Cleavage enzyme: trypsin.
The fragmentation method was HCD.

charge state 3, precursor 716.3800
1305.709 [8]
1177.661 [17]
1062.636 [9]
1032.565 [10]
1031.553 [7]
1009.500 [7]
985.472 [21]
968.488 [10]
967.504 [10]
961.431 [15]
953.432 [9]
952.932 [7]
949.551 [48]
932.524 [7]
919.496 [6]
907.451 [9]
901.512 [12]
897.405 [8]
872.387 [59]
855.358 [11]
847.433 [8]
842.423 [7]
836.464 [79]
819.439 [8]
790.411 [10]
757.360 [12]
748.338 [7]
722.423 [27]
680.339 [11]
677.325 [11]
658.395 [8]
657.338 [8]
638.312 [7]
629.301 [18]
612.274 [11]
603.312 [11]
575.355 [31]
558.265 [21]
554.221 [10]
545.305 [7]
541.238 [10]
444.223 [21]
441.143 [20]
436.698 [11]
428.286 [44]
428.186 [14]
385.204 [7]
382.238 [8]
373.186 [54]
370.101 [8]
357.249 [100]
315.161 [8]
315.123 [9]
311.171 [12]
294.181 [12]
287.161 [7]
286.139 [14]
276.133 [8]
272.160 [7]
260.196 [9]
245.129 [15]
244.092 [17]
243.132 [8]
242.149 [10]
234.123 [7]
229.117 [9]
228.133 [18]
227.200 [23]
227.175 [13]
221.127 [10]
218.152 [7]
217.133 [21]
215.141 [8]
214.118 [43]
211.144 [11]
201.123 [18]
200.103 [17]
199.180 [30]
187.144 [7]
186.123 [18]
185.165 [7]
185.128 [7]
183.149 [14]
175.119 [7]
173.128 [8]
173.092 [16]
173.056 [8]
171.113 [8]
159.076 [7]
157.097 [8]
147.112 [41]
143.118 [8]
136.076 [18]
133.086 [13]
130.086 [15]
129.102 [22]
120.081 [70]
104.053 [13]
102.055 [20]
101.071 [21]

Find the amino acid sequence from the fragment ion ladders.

A neutral mass of 2146.118 Da follows from the precursor at m/z 716.3800 with charge 3+.

The y ions, taken from the C-terminus, build up from water plus a proton (19.018):
y1 147.112: +128.094 = K
y2 260.196: +113.084 = L/I
y3 357.249: +97.053 = P
y4 428.286: +71.037 = A
y5 575.355: +147.069 = F
y6 722.423: +147.068 = F
y7 836.464: +114.041 = N
y8 949.551: +113.087 = L/I
y9 1062.636: +113.085 = L/I
y10 1177.661: +115.025 = D
y11 1305.709: +128.048 = Q
Step from the final y ion to the whole peptide (MH+): 841.42 = residues left unassigned

Start at 1.007 (a proton) and follow the b series from the N-terminus:
b2 214.118: +213.111 = a gap that fits G + R, or N + V (order open)
b3 311.171: +97.053 = P
b(n) 657.338: +346.167 = residues left unassigned

Given the precursor mass, the b ion at 657.338 and the y ion at 1305.709 break bonds that are 185.09 apart: a gap that fits A + N, or G + Q (order open)

From these steps alone: <gap 213.111>P<gap 346.167><gap 185.09>QDLLNFFAPLK. L is written for L/I.

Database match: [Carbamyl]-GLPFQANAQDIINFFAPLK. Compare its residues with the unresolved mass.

[Carbamyl]-GL accounts for the 213.111 gap (calc. 213.111).
FQA accounts for the 346.167 gap (calc. 346.164).
NA accounts for the 185.09 gap (calc. 185.080).
Its calculated mass is 2146.121 Da, and the precursor gives 2146.118.

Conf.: 0.99
Fragment matches: 357.249 -> y3, 836.464 -> y7, 120.081 -> F immonium, 373.186 -> int(PFQ), 949.551 -> y8, 428.286 -> y4, 214.118 -> b2, 147.112 -> y1, 575.355 -> y5, 722.423 -> y6, 129.102 -> y1-H2O, 444.223 -> int(PFQA), 101.071 -> Q immonium, 558.265 -> int(PFQAN), 186.123 -> a2, 629.301 -> int(PFQANA), 1177.661 -> y10, 130.086 -> y1-NH3, 311.171 -> b3, 967.504 -> y17²⁺, 1062.636 -> y9, 260.196 -> y2, 657.338 -> b6, 1305.709 -> y11, 819.439 -> y7-NH3, 932.524 -> y8-NH3